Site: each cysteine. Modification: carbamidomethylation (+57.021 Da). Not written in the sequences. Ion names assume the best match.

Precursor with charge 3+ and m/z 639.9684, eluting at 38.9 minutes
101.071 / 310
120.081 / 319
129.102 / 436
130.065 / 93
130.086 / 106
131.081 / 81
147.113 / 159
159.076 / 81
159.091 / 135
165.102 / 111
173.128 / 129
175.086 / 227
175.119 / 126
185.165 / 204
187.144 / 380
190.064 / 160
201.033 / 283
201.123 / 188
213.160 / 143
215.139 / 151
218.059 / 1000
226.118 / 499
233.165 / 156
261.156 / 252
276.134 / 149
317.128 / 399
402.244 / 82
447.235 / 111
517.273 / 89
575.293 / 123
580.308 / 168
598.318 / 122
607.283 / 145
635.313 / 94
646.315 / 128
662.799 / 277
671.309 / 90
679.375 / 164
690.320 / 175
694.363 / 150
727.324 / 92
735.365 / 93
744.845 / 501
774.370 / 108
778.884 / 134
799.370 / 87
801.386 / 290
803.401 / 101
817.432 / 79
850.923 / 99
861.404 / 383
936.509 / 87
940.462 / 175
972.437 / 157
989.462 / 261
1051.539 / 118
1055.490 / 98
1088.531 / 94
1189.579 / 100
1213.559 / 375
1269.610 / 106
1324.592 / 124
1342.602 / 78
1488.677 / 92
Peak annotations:
ion	m/z
y1	147.113
y2	261.156
y2 2+	131.081
y3	447.235
y4	575.293
y5	690.320
y6	803.401
y7	940.462
y8	1055.490
y10	1213.559
y10 2+	607.283
y11 2+	671.309
y12	1488.677
y12 2+	744.845
y13 2+	801.386
y14 2+	850.923
b2	218.059
b3	317.128
y1-H2O	129.102
y1-NH3	130.086
y11-NH3	1324.592
y11-NH3 2+	662.799
b13-H2O 2+	727.324
a2	190.064
int VI-CO	185.165
int VI	213.160
int FQ	276.134
imm. Q	101.071
imm. F	120.081
imm. W	159.091
Call: GCVIFQGTDHIDQWNK (confidence 99%)
Modifications: only the fixed ones | Chemical formula: C84H124N24O26S | Precursor error: -0.3 ppm | Share of listed intensity explained: 56% | Source protein: Mitogen-activated protein kinase 9 (MAPK9, P45984) | Taxon: Homo sapiens
Another precursor seems to contribute: ASWSSLSM[Oxidation]DEKVELYR (3+), giving b2 159.076, y1 175.119, y4 580.308, y5 679.375, y7 936.509, y8 1051.539

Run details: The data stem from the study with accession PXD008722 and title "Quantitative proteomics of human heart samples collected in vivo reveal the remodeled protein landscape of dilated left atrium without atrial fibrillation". The biological source of the sample is Homo sapiens. Experimental condition: material: right atrium biopsy; clinical group: mitral valve regurgitation; fraction: 6. Cleaved with trypsin. The peptide ions were fragmented by HCD; the mass spectrometer was Q Exactive.